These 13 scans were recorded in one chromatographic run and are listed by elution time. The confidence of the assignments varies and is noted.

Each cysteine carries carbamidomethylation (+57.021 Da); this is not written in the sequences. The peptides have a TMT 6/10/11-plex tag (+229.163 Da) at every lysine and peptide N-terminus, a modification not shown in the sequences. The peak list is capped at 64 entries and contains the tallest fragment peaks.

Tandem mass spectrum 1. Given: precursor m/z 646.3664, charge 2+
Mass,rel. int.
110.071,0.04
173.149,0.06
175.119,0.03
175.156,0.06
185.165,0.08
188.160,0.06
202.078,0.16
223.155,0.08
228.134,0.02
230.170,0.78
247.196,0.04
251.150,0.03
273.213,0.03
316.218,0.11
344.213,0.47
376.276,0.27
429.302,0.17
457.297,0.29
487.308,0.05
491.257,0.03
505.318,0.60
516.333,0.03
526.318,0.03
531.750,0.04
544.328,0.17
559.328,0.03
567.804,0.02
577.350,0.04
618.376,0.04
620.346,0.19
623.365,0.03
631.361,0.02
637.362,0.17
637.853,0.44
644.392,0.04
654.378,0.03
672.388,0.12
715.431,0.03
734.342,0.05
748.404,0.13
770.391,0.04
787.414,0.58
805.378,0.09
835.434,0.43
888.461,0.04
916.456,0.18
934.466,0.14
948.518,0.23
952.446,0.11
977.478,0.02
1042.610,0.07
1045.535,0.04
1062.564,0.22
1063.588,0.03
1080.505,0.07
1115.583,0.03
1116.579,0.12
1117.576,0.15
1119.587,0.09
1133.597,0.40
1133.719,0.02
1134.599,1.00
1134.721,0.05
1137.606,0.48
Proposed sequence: NLSQDEK
P(correct): 85%
Could also be: n/a
Explained intensity: 57%
Cleavages seen: 6 of 6
Labelled peaks: 376.276 y1, 505.318 y2, 620.346 y3, 748.404 y4, 835.434 y5, 948.518 y6, 344.213 b1, 457.297 b2, 544.328 b3, 672.388 b4, 787.414 b5, 916.456 b6, 487.308 y2-18, 526.318 b3-18, 654.378 b4-18, 770.391 b5-17, 316.218 a1, 429.302 a2, 516.333 a3, 644.392 a4, 888.461 a6, 637.362 precursor-18^2+, 637.853 precursor-17^2+, 230.170 tag ion

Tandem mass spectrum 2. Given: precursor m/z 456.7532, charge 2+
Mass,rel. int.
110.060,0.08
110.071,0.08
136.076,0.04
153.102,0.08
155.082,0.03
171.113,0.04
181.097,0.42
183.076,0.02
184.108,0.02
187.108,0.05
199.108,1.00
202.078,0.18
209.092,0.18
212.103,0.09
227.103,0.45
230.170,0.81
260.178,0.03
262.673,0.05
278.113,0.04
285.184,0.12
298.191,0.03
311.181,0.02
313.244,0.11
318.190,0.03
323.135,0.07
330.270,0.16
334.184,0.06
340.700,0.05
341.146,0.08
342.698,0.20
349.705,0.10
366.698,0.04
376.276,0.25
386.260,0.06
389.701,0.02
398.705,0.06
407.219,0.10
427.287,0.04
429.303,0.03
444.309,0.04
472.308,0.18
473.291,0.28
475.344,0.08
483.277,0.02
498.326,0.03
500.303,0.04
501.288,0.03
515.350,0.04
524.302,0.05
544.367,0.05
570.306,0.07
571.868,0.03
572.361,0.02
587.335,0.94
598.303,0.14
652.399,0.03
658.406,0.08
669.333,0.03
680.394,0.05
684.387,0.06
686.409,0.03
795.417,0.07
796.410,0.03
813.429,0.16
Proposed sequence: unidentified

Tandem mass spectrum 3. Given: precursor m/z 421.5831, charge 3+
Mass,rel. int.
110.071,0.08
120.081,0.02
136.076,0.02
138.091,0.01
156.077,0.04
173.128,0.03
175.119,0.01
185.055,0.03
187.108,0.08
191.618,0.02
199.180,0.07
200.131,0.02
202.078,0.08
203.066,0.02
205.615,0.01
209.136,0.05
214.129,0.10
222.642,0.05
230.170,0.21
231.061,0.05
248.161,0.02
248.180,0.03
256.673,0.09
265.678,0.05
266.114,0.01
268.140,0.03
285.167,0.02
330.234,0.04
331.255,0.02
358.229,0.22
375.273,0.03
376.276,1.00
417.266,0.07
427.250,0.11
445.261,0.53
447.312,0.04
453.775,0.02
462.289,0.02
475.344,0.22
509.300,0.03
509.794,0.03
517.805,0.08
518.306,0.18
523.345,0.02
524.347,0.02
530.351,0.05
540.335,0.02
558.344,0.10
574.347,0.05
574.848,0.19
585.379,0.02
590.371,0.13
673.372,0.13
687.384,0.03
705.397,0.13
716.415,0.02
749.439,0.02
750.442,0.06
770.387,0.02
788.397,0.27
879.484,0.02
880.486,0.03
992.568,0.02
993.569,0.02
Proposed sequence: QSIDDVK
P(correct): 45%
Could also be: QSLDDVK 45%
I/L variants: identical fragment masses.
Labelled peaks, taking the likeliest candidate: 376.276 y1, 475.344 y2, 590.371 y3, 705.397 y4, 358.229 b1, 445.261 b2, 558.344 b3, 673.372 b4, 788.397 b5, 687.384 y4-18, 427.250 b2-18, 540.335 b3-18, 770.387 b5-18, 330.234 a1, 417.266 a2, 530.351 a3, 203.066 int(DD-28), 231.061 int(DD), 230.170 tag ion

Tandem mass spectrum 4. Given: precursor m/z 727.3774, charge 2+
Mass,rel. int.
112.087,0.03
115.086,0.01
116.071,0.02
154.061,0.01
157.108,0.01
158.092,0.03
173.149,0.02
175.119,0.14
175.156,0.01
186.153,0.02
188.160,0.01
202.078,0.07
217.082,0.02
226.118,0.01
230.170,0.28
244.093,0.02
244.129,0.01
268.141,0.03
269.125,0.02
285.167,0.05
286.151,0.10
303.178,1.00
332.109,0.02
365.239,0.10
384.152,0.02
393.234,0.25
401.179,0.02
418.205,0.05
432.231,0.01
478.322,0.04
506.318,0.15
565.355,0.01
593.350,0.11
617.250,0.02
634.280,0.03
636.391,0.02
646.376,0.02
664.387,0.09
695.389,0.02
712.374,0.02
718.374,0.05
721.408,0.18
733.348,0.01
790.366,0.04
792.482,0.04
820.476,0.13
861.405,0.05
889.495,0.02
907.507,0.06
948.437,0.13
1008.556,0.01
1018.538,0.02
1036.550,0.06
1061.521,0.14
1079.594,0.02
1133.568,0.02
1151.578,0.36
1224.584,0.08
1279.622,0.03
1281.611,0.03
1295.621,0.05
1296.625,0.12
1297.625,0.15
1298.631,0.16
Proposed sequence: YLSAGVSEDQR
P(correct): 99%
Could also be: n/a
Explained intensity: 81%
Cleavages seen: 10 of 10
Labelled peaks: 175.119 y1, 303.178 y2, 418.205 y3, 634.280 y5, 733.348 y6, 790.366 y7, 861.405 y8, 948.437 y9, 1061.521 y10, 393.234 b1, 506.318 b2, 593.350 b3, 664.387 b4, 721.408 b5, 820.476 b6, 907.507 b7, 1036.550 b8, 1151.578 b9, 157.108 y1-18, 158.092 y1-17, 285.167 y2-18, 286.151 y2-17, 401.179 y3-17, 617.250 y5-17, 646.376 b4-18, 889.495 b7-18, 1018.538 b8-18, 1133.568 b9-18, 365.239 a1, 478.322 a2, 565.355 a3, 636.391 a4, 792.482 a6, 1008.556 a8, 718.374 precursor-18^2+, 217.082 int(SE), 226.118 int(GVS-18), 244.093 int(DQ), 244.129 int(GVS), 332.109 int(SED), 112.087 imm. R-17, 230.170 tag ion

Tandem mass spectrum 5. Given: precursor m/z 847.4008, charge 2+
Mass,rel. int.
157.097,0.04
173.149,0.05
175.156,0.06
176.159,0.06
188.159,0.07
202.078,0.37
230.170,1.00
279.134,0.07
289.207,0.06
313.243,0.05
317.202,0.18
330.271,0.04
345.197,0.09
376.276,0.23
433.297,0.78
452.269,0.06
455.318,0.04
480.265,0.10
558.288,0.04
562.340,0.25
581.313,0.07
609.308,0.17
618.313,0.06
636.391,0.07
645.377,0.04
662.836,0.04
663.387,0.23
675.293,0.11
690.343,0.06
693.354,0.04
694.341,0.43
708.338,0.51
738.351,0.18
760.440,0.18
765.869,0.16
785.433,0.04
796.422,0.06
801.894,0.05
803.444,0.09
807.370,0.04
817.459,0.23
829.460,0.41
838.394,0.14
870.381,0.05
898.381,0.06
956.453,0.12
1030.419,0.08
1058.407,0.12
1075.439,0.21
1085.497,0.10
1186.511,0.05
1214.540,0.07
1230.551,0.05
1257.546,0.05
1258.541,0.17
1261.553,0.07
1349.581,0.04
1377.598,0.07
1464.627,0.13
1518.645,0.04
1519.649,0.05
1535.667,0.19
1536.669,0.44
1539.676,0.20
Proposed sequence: not identified

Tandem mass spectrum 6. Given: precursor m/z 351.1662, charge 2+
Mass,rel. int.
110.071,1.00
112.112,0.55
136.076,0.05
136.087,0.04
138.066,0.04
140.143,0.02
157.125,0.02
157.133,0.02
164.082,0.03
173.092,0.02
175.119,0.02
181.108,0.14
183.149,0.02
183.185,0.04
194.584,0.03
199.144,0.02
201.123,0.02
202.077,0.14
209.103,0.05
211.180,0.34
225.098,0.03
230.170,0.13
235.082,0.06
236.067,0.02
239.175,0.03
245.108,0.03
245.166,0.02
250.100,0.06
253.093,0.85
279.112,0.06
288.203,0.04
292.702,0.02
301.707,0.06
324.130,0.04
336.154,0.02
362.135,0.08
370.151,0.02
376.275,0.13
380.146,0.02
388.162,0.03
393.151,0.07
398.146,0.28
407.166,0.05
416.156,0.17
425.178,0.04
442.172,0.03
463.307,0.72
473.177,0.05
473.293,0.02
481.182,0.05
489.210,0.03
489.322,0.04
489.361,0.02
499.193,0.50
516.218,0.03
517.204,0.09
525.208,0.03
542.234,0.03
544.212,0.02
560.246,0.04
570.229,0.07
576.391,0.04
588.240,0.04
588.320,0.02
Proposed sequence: unknown

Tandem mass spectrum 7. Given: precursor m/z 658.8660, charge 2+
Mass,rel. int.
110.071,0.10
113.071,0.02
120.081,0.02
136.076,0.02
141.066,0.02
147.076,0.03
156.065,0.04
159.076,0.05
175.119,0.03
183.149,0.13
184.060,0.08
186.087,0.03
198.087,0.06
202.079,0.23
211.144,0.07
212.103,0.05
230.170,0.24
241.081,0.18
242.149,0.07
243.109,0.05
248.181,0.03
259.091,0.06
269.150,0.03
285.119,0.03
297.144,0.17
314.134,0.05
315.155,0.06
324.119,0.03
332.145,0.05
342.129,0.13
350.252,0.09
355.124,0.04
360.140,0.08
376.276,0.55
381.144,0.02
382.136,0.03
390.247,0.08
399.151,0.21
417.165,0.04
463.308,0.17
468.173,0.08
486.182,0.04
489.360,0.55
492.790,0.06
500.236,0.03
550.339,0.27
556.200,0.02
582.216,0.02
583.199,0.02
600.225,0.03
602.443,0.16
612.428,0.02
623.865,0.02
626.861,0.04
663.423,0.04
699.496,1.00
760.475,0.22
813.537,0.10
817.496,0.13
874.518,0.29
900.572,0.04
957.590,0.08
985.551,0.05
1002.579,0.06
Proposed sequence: no confident match

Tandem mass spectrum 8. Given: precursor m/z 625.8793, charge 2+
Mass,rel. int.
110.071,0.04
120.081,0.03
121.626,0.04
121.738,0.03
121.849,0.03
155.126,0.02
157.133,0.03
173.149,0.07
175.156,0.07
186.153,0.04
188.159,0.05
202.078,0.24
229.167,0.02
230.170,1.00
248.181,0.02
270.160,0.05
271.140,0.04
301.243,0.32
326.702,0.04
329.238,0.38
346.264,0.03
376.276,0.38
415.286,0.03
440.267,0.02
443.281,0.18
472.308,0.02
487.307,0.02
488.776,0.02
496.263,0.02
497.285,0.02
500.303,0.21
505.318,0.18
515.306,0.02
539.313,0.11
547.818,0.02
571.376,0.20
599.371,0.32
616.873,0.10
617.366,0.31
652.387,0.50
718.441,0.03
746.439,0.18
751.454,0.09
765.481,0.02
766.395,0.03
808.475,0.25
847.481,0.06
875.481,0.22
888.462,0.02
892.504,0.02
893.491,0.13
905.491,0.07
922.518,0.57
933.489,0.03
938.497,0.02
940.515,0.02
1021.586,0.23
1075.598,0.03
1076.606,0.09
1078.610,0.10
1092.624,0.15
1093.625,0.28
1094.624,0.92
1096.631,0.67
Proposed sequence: VNGVFEK
P(correct): 90%
Could also be: n/a
Explained intensity: 60%
Cleavages seen: 6 of 6
Labelled peaks: 376.276 y1, 505.318 y2, 652.387 y3, 751.454 y4, 808.475 y5, 922.518 y6, 329.238 b1, 443.281 b2, 500.303 b3, 599.371 b4, 746.439 b5, 875.481 b6, 487.307 y2-18, 905.491 y6-17, 301.243 a1, 415.286 a2, 472.308 a3, 571.376 a4, 718.441 a5, 847.481 a6, 616.873 precursor-18^2+, 617.366 precursor-17^2+, 271.140 int(NGV), 120.081 imm. F, 230.170 tag ion

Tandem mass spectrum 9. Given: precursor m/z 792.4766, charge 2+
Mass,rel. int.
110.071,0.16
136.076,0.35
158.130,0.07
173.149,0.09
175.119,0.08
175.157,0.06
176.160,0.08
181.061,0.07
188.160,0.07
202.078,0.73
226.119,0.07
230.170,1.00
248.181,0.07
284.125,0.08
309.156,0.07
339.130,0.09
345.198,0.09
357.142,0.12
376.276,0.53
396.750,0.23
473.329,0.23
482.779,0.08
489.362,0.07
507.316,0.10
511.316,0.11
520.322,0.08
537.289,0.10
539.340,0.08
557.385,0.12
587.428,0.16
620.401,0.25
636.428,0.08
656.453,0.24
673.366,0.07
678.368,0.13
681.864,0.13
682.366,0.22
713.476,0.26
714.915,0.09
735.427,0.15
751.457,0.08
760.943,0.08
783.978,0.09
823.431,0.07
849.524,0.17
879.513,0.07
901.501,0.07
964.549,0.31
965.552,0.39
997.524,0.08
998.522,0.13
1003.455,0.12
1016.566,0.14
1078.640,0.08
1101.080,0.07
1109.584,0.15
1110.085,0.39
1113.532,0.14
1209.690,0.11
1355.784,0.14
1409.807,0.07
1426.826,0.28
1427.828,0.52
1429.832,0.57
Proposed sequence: KFDDIMK
P(correct): 75%
Could also be: n/a
Labelled peaks: 376.276 y1, 507.316 y2, 620.401 y3, 735.427 y4, 997.524 y6, 587.428 b1, 849.524 b3, 964.549 b4, 482.779 b4^2+, 230.170 tag ion

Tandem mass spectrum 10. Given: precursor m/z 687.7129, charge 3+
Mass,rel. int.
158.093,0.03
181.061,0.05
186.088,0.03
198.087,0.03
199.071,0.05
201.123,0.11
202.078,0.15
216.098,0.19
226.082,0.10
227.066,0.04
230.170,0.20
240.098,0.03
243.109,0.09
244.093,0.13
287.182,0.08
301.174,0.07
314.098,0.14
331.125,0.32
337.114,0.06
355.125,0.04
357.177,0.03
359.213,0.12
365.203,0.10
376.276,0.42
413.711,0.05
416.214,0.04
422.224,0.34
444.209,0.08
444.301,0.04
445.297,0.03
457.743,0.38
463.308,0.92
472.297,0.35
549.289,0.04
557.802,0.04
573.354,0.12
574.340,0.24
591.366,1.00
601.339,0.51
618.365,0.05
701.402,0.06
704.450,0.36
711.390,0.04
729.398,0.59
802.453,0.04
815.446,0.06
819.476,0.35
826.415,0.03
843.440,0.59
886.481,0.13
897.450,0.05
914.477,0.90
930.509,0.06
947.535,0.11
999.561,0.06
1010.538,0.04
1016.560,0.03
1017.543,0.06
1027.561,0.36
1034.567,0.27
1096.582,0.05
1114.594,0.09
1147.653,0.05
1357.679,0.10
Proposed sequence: QDEVVNLNTGLDASK
P(correct): 75%
Could also be: n/a
Labelled peaks: 376.276 y1, 463.308 y2, 819.476 y6, 1034.567 y8, 1147.653 y9, 914.477 b6, 1027.561 b7, 445.297 y2-18, 802.453 y6-17, 1016.560 y8-18, 1017.543 y8-17, 897.450 b6-17, 1010.538 b7-17, 886.481 a6, 999.561 a7, 357.177 int(GLDA), 230.170 tag ion

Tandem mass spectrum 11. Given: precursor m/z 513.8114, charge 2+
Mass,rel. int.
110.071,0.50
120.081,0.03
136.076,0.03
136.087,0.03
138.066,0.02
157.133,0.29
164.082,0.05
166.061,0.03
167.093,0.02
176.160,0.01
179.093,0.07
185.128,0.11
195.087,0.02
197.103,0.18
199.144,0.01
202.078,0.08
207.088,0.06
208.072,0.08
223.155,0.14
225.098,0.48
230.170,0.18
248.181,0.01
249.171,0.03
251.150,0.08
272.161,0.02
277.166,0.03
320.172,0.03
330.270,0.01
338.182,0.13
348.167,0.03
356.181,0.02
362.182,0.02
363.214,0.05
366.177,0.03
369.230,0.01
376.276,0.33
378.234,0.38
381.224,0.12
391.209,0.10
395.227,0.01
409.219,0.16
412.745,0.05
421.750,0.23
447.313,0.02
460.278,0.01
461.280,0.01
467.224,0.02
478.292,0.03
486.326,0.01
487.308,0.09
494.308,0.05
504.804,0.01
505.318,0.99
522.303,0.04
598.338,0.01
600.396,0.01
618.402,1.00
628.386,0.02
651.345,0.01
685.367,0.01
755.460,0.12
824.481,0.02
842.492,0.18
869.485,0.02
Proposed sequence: unknown

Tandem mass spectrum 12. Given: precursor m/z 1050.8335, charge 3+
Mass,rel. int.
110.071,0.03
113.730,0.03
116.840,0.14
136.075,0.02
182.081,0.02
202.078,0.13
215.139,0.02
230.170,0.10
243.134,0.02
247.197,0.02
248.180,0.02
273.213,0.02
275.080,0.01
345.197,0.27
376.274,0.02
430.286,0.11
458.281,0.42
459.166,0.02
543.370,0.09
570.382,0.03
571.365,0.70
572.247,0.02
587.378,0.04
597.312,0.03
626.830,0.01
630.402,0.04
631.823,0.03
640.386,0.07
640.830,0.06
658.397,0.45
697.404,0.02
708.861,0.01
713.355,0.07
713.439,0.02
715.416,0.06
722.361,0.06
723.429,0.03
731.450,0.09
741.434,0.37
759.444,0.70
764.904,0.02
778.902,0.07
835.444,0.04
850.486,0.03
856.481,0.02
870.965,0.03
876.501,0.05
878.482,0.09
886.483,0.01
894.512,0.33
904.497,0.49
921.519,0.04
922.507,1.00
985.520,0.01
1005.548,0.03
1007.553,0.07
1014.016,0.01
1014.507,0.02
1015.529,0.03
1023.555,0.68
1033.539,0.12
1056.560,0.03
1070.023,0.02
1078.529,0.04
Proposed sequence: unknown

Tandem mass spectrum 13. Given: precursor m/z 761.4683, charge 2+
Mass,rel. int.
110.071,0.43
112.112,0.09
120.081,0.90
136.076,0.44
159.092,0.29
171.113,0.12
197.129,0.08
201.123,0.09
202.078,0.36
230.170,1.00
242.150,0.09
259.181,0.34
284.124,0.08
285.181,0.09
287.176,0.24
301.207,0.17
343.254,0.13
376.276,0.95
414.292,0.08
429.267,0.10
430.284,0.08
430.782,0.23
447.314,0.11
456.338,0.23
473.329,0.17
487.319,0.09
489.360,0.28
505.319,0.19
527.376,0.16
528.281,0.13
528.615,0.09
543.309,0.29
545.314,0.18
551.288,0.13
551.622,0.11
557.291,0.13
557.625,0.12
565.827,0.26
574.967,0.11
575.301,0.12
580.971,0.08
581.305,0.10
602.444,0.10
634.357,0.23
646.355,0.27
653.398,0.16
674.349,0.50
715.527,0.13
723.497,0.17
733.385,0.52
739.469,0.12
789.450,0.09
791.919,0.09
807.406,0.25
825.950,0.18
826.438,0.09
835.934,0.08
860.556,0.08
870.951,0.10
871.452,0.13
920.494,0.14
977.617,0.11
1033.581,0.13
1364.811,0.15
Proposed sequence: SIDFDLLIK
P(correct): 80%
Could also be: n/a
Labelled peaks: 376.276 y1, 489.360 y2, 602.444 y3, 715.527 y4, 977.617 y6, 430.284 b2, 545.314 b3, 807.406 b5, 920.494 b6, 1033.581 b7, 120.081 imm. F, 230.170 tag ion

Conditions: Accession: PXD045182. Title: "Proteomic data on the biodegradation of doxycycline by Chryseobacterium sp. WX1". Sample organism: Chryseobacterium sp. P567. The sample: strain: WX1; material: cells; time: 24 h; medium: doxycycline degradation medium. Protein cleavage by trypsin. The mass spectrometer used was Orbitrap Exploris 480, with HCD as the fragmentation method.